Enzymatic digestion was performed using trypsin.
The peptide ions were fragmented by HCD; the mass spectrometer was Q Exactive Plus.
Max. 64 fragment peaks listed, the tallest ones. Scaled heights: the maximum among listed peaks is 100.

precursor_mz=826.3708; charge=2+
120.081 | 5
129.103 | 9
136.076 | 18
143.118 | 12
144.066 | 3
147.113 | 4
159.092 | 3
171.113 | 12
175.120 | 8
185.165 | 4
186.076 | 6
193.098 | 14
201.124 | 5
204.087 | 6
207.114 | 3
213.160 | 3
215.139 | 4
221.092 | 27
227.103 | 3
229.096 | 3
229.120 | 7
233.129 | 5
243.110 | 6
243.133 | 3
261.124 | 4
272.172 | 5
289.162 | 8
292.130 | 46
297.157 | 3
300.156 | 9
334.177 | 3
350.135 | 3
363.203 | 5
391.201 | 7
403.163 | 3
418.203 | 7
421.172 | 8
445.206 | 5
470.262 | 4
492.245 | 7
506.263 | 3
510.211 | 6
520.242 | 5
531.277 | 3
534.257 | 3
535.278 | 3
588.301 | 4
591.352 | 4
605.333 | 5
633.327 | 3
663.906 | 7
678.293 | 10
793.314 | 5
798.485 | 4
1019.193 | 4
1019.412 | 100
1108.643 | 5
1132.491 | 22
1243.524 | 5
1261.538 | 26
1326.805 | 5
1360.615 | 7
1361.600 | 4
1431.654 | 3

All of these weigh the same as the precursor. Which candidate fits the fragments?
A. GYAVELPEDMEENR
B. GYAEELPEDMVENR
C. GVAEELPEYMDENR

A

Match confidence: high, 99%
Peak labels:
y_1 +R 175.120
y_2 +N 289.162
y_3 +E 418.203
y_5 +ME 678.293
y_6 +D 793.314
y_8 +PE 1019.412
y_8^2 510.211
y_9 +L 1132.491
y_10 +E 1261.538
y_11 +V 1360.615
y_12 +A 1431.654
b_2 +GY 221.092
b_3 +A 292.130
b_4 +V 391.201
b_5 +E 520.242
b_6 +L 633.327
y_10-H2O 1243.524
a_2 193.098
a_4 363.203
a_5 492.245
a_6 605.333
internal AV-CO 143.118
internal AV 171.113
internal VE-CO 201.124
internal EL-CO 215.139
internal PE 227.103
internal VE 229.120
internal EL 243.133
internal AVE 300.156
internal YAV 334.177
imm. Y 136.076